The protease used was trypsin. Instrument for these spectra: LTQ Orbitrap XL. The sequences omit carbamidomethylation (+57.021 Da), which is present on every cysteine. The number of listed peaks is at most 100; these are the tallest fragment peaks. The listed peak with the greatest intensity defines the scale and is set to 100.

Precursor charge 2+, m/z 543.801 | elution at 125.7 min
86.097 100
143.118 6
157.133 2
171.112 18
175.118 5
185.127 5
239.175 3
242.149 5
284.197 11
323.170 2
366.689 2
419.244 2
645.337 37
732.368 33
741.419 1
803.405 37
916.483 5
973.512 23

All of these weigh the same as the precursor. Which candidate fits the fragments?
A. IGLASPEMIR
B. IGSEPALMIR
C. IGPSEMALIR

Candidate A. Matched b and y ions: 11 for A, 5 for B and 4 for C.

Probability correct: 99%
Annotation:
imm. L/I: 86.097
a2: 143.118
int. LA-CO: 157.133
b2: 171.112
y1: 175.118
int. LA: 185.127
int. GLA: 242.149
b3: 284.197
y5^2: 323.170
y6^2: 366.689
y3: 419.244
y5: 645.337
y6: 732.368
y7: 803.405
y8: 916.483
y9: 973.512